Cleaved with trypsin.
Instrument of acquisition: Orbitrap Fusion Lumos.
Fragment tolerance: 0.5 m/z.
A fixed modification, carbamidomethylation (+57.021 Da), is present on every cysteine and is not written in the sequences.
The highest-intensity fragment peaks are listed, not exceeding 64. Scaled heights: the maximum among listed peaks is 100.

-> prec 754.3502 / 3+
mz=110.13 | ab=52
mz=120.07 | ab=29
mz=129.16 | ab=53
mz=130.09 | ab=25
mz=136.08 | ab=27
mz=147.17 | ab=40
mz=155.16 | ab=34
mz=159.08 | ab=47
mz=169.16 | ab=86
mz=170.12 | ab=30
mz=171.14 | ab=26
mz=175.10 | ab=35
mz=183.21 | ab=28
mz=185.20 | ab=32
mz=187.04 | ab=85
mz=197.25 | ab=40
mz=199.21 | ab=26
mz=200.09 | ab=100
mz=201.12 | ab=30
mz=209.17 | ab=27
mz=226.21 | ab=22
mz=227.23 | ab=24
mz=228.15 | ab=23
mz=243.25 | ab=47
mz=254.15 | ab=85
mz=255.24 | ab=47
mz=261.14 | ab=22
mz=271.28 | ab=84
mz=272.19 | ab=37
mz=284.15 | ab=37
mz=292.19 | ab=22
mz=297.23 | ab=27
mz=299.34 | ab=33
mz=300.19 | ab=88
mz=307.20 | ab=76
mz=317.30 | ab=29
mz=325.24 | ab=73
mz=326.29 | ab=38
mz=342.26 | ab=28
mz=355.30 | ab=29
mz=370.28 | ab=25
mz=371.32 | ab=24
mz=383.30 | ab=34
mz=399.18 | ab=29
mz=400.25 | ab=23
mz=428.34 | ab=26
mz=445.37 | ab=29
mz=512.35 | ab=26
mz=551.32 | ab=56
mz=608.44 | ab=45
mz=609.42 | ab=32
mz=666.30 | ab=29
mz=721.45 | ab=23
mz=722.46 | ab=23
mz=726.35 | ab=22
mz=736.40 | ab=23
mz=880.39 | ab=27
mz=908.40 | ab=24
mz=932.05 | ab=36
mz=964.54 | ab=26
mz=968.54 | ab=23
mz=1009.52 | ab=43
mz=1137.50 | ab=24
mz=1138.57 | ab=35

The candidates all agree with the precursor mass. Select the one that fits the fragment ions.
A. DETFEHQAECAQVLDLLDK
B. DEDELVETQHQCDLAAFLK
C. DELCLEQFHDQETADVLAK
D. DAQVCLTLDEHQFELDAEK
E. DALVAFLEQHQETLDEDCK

The answer is E. The counts of b and y ions that match are 1 for A, 2 for B, 1 for C, 2 for D and 11 for E.

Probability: 99%
Peak labels: 300.19 = b(3); 169.16 = b(2)-H2O; 187.04 = b(2); 307.20 = y(2); 551.32 = y(4); 129.16 = y(1)-H2O; 110.13 = imm H; 159.08 = a(2); 1009.52 = y(8); 147.17 = y(1); 932.05 = y(15)²⁺; 399.18 = b(4); 666.30 = y(5); 120.07 = imm F; 880.39 = y(7); 1137.50 = y(9)